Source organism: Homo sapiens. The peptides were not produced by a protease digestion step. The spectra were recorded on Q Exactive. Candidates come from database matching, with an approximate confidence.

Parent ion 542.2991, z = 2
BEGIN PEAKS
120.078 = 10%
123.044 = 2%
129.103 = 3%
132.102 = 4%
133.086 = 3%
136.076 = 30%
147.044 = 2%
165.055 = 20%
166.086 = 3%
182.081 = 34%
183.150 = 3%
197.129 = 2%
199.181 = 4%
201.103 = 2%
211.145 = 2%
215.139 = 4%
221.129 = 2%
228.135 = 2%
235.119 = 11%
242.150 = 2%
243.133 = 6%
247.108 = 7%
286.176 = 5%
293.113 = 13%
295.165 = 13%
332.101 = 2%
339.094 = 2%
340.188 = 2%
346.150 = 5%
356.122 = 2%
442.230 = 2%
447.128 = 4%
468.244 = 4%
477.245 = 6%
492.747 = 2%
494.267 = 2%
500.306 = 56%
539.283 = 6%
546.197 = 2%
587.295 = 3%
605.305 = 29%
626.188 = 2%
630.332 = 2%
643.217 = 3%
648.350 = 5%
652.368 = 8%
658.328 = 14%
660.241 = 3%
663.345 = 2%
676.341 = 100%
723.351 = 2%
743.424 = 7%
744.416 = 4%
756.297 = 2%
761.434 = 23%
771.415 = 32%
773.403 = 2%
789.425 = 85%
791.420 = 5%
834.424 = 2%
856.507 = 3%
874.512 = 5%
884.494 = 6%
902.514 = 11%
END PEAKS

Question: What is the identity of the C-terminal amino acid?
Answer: That is tyrosine (Y).

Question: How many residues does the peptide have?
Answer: Length: 9 residues.

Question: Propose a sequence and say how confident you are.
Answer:
1. HPELQALIY [99%]

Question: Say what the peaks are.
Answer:
  136.08 immonium Y
  182.08 y_1
  215.14 EL-28 internal
  235.12 b_2
  242.15 LQ internal
  243.13 EL internal
  295.17 y_2
  340.19 PEL internal
  346.15 b_3-18
  442.23 ELQA internal
  468.24 PELQ internal
  477.25 b_4
  539.28 PELQA internal
  587.30 b_5-18
  605.31 b_5
  648.35 a_6
  652.37 PELQAL internal
  658.33 b_6-18
  676.34 b_6
  761.43 a_7
  771.42 b_7-18
  789.43 b_7
  874.51 a_8
  884.49 b_8-18
  902.51 b_8